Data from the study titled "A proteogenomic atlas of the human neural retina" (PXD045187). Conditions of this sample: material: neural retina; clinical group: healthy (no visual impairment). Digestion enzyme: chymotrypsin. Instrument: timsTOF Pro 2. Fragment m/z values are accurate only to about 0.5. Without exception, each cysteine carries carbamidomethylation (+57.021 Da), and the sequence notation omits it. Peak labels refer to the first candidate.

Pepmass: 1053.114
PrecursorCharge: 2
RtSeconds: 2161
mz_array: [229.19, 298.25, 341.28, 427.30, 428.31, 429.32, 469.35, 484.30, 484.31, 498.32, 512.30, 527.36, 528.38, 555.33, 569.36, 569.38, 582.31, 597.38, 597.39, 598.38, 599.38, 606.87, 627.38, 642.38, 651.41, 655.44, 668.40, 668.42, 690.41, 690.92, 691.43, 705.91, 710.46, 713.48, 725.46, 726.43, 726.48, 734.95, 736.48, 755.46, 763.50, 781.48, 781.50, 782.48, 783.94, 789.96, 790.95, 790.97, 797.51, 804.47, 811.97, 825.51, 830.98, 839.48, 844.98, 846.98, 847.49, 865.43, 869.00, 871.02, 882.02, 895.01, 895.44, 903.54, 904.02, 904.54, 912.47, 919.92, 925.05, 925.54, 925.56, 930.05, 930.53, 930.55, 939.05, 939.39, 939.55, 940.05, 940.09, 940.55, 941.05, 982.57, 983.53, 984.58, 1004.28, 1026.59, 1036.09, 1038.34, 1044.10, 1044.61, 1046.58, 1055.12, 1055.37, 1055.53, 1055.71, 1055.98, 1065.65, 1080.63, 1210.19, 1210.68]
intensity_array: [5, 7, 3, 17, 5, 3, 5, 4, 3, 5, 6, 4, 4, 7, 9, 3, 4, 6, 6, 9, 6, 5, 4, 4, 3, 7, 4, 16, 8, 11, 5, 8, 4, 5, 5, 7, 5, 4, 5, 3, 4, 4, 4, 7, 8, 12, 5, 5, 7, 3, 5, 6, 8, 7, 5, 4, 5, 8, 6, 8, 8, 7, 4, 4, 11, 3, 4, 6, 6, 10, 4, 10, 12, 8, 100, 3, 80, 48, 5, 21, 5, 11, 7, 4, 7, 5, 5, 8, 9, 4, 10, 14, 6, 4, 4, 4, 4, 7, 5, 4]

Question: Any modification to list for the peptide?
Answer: No, nothing to report.

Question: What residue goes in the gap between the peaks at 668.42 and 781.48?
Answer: That is a gap of 113.06, so it matches leucine or isoleucine (L/I) (residue mass 113.08).

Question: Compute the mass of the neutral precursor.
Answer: 2104.213 Da, found by subtracting 1.00728 from the m/z and multiplying the difference by 2.

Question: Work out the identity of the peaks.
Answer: 939.05: b19^2 | 668.42: b7 | 789.96: b16^2 | 925.54: y18^2 | 1044.10: p-H2O^2 | 569.36: a6 | 690.41: b14^2 | 655.44: y6 | 726.43: y7 | 797.51: y8 | 1080.63: b11 | 597.39: b6 | 229.19: y2 | 763.50: b8-H2O | 781.48: b8 | 527.36: y5 | 1210.68: y12 | 895.44: b9 | 341.28: a4

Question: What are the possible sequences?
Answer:
1) ALAIVEALNGKEVAAQVKAPL, almost certain

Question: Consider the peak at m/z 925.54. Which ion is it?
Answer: The peak at m/z 925.54 belongs to y18^2, i.e. the last 18 residues (IVEALNGKEVAAQVKAPL), charge 2+.